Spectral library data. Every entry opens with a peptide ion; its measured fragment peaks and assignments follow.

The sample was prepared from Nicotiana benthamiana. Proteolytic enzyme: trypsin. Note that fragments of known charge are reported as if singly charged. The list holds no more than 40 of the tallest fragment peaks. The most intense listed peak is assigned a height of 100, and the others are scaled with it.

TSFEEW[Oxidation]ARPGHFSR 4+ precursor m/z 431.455
1387.648 | 100 = y11
1258.606 | 89 = y10
120.081 | 86 = Imm-F
1111.554 | 85 = y9-H2O
361.025 | 60
1369.636 | 54 = y11-H2O
171.113 | 41
655.396 | 41
143.118 | 40
1292.566 | 35
207.113 | 34
861.458 | 34
1129.563 | 34 = y9
454.277 | 32
1240.596 | 30 = y10-H2O
654.393 | 29
161.092 | 28 = a2
553.346 | 28
343.015 | 27
745.395 | 24
927.491 | 23 = y8
173.128 | 21
175.119 | 20 = y1
288.203 | 20
700.351 | 20 = y6
692.369 | 19
492.251 | 19
574.263 | 18
249.123 | 18 = internal FE-CO
136.076 | 17
844.463 | 17
201.123 | 15
189.087 | 15 = b2
372.703 | 13
277.118 | 13 = internal FE
129.102 | 13
116.071 | 12
360.029 | 12
491.256 | 12
726.433 | 12
Conf.: 0.85

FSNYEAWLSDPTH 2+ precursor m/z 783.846
354.177 | 100 = y3
926.436 | 89 = y8
120.081 | 83 = Imm-F
855.399 | 81 = y7
669.320 | 67 = y6
556.236 | 65 = y5
1055.478 | 59 = y9
156.077 | 53 = y1
1565.794 | 31
1218.543 | 28 = y10
469.203 | 26 = y4
349.150 | 25 = b3
207.113 | 22 = a2
250.118 | 19 = internal NY-CO
484.218 | 18 = a4
364.147 | 16
235.108 | 15 = b2
1332.582 | 15 = y11
331.141 | 15 = b3-H2O
1037.466 | 14 = y9-H2O
257.123 | 13 = y2
136.076 | 13 = Imm-Y
278.114 | 12 = internal NY
110.071 | 11 = Imm-H
159.092 | 11 = Imm-W
512.213 | 10 = b4
934.500 | 10
765.396 | 9
1419.619 | 9 = y12
407.156 | 9 = internal NYE
173.128 | 9 = internal LS-CO
336.167 | 8 = y3-H2O
129.102 | 8
293.113 | 7 = internal YE
494.187 | 7 = internal SNYE
215.139 | 7
1430.588 | 7
175.119 | 7
202.082 | 7 = internal SN
201.123 | 6 = internal LS
Conf.: 0.99